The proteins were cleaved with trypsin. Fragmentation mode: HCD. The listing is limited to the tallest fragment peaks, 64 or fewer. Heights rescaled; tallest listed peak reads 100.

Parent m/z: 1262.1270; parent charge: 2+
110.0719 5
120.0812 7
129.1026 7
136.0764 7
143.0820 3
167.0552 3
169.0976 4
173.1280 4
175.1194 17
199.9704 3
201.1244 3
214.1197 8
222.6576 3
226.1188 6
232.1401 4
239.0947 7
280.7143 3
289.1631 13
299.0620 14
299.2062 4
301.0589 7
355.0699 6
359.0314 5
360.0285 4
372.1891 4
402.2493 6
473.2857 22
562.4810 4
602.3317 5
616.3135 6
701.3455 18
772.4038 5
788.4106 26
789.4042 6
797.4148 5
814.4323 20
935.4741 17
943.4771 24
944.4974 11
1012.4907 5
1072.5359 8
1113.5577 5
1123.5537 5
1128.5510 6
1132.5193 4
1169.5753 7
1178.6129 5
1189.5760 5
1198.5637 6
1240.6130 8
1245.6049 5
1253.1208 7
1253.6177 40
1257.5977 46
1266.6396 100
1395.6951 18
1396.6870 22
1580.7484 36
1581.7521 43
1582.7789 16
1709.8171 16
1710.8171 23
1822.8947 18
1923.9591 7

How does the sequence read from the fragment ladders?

The precursor appears at m/z 1262.1270 with charge 2+; its neutral mass is 2522.239 Da.

y series (read from the C-terminus; start 19.018, water plus a proton):
y1 175.1194: +156.1016 = R
y2 232.1401: +57.0207 = G
y3 289.1631: +57.0230 = G
y4 402.2493: +113.0862 = L/I
y5 473.2857: +71.0364 = A
y6 602.3317: +129.0460 = E
y7 788.4106: +186.0789 = W
y8 935.4741: +147.0635 = F
y9 1072.5359: +137.0618 = H
y10 1169.5753: +97.0394 = P
y11 1266.6396: +97.0643 = P
y12 1395.6951: +129.0555 = E
y? 1709.8171: +314.1220 = tentatively Q + W, order unknown
y? 1822.8947: +113.0776 = L/I
The gap from the last y ion to the whole peptide (MH+) is 700.35, which corresponds to a gap, left open

b series, N-terminal end first, starting from the mass of a proton (1.007):
b? 372.1891: +371.1818 = a gap, left open
b? 701.3455: +329.1564 = a gap, left open
b? 814.4323: +113.0868 = L/I
b? 943.4771: +129.0448 = E
b? 1128.5510: +185.0739 = tentatively A + N, or G + Q, order unknown
b? 1257.5977: +129.0467 = E

Together the steps give (371.1818 Da)(329.1564 Da)LE(185.0739 Da)EPPHFWEALGGR, with each open stretch written as its mass. L = Leu or Ile.

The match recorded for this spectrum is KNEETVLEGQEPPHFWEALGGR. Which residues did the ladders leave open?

KNE weighs 371.180, for the gap of 371.1818.
ETV weighs 329.159, for the gap of 329.1564.
GQ weighs 185.080, for the gap of 185.0739.
Whole peptide: calculated 2522.219 Da, measured 2522.239.

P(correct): 99%
Fragment matches:
1266.6396 → y11
1257.5977 → b11
1581.7521 → y14 isotope
1253.6177 → parent-NH3++
1580.7484 → y14
788.4106 → y7
943.4771 → b8
1710.8171 → y15 isotope
473.2857 → y5
1396.6870 → y12 isotope
814.4323 → b7
701.3455 → b6
1822.8947 → y16
1395.6951 → y12
175.1194 → y1
935.4741 → y8
1709.8171 → y15
289.1631 → y3
1072.5359 → y9
1253.1208 → parent-H2O++
120.0812 → imm. F
1169.5753 → y10
1128.5510 → b10
402.2493 → y4
226.1188 → b2-NH3
797.4148 → b7-NH3
1189.5760 → y21-NH3++
602.3317 → y6
110.0719 → imm. H
1132.5193 → y20-NH3++
173.1280 → internal-TV-CO
372.1891 → b3
232.1401 → y2
201.1244 → internal-TV